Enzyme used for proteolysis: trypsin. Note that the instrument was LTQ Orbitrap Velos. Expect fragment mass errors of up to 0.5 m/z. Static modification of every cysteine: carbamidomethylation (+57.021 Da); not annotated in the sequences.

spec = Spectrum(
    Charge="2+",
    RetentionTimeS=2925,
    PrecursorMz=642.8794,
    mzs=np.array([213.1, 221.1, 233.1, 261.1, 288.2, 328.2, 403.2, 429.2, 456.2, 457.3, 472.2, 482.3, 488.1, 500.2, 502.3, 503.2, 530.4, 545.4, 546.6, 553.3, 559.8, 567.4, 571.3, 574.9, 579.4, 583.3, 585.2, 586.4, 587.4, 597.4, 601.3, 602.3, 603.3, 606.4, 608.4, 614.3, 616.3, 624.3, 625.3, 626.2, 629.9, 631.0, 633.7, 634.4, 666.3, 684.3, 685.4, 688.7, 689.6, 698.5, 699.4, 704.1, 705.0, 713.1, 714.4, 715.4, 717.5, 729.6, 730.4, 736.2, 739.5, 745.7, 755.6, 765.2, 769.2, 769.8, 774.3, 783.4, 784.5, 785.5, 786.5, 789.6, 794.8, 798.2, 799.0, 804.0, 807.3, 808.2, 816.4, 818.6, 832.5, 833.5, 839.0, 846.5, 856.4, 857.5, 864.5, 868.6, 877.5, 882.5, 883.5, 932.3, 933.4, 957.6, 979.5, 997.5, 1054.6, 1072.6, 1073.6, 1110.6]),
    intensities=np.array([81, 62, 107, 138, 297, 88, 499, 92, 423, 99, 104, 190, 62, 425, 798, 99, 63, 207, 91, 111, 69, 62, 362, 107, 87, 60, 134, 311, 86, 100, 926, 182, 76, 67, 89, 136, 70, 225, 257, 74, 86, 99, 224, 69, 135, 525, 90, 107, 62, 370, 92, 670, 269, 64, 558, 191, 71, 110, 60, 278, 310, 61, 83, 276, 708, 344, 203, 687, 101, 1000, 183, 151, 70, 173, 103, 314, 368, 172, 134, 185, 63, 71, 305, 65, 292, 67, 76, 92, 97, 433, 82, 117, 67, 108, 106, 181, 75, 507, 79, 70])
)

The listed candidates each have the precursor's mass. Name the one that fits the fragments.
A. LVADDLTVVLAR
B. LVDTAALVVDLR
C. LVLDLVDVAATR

Answer B: LVDTAALVVDLR.

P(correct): 0.99
Fragment ions:
- 288.2: y2+
- 403.2: y3+
- 502.3: y4+
- 601.3: y5+
- 714.4: y6+
- 785.5: y7+
- 856.4: y8+
- 957.6: y9+
- 1072.6: y10+
- 586.4: y11++
- 213.1: b2+
- 328.2: b3+
- 429.2: b4+
- 500.2: b5+
- 571.3: b6+
- 684.3: b7+
- 783.4: b8+
- 882.5: b9+
- 997.5: b10+
- 1110.6: b11+
- 583.3: y5-H2O+
- 1054.6: y10-H2O+
- 482.3: b5-H2O+
- 553.3: b6-H2O+
- 666.3: b7-H2O+
- 864.5: b9-H2O+
- 979.5: b10-H2O+
- 472.2: a5+
- 503.2: y4+ 13C
- 602.3: y5+ 13C
- 685.4: b7+ 13C
- 715.4: y6+ 13C
- 784.5: b8+ 13C
- 786.5: y7+ 13C
- 857.5: y8+ 13C
- 883.5: b9+ 13C
- 1073.6: y10+ 13C